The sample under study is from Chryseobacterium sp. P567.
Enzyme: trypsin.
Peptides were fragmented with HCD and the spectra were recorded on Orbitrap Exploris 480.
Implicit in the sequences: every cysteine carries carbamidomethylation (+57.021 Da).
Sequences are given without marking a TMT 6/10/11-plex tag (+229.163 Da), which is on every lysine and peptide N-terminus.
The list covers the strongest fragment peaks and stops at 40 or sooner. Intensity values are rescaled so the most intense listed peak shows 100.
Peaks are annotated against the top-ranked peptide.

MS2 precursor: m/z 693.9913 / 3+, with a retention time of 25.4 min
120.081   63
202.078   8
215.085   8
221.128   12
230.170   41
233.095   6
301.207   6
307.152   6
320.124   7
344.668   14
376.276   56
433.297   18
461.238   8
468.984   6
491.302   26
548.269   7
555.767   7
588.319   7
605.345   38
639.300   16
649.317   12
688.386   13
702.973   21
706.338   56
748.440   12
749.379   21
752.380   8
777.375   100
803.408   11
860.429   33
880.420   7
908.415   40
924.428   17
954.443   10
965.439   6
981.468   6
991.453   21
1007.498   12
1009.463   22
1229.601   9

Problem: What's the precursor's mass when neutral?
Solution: 2078.952 Da, found by subtracting 1.00728 from the m/z and multiplying the difference by 3.

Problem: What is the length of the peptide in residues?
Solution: A total of 15 residues.

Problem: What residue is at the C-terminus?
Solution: Lysine, i.e. K.

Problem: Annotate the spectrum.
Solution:
* 376.28 = y1
* 491.30 = y2
* 605.35 = y3
* 752.38 = y4
* 924.43 = y6
* 301.21 = b1
* 461.24 = b2
* 548.27 = b3
* 649.32 = b4
* 706.34 = b5
* 777.38 = b6
* 908.42 = b7
* 1009.46 = b8
* 588.32 = y3-NH3
* 688.39 = y4-CH4SO
* 803.41 = y5-CH4SO
* 860.43 = y6-CH4SO
* 1007.50 = y7-CH4SO
* 991.45 = b8-H2O
* 749.38 = a6
* 880.42 = a7
* 981.47 = a8
* 215.09 = internal MT-H2O
* 233.10 = internal MT
* 320.12 = internal FGD
* 120.08 = imm(F)
* 230.17 = tag ion

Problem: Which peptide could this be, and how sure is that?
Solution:
* ACSTGAMTFGDM[Oxidation]NDK (0.99)